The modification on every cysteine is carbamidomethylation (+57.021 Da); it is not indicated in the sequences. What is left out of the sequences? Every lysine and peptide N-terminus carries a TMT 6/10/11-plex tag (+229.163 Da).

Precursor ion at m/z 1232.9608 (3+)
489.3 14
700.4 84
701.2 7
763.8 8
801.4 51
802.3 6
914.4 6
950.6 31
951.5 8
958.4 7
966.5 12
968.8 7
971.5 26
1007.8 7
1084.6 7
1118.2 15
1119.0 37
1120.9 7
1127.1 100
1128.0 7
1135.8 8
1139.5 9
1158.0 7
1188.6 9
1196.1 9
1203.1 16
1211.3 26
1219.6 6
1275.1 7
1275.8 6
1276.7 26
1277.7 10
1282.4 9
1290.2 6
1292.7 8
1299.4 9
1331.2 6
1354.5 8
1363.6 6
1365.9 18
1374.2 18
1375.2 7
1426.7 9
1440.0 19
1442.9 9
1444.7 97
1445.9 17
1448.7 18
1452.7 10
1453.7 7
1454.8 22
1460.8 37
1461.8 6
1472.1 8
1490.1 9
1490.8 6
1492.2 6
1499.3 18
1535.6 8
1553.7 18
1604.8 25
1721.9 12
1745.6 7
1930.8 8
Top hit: GAMPPAPVPAGTPAPPGPATMM[Oxidation]PDGTLGLTPPTTER
Reliability: uncertain
Alternative assignments: GAMPPAPVPAGTPAPPGPATM[Oxidation]MPDGTLGLTPPTTER (uncertain)
Annotated peaks under the best match:
489.3 b3
700.4 y6
801.4 y7
802.3 y7 M+1
914.4 y8
950.6 b8
951.5 b8 M+1
971.5 y9
1084.6 y10
1118.2 y22-H2O^2
1127.1 y22^2
1211.3 y24^2
1276.7 b12
1277.7 b12 M+1
1290.2 y26^2
1363.6 b27^2
1374.2 y28^2
1426.7 b14-H2O
1440.0 b29-H2O^2
1444.7 b14
1445.9 b14 M+1
1448.7 b29^2
1454.8 y14
1472.1 y30^2
1604.8 y33^2

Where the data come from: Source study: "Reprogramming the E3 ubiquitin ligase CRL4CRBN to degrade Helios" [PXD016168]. The sample analysed here came from Homo sapiens. The protease used was trypsin. The fragmentation method was CID, and the measurements were made on Orbitrap Fusion Lumos. Expect fragment mass errors of up to 0.5 m/z.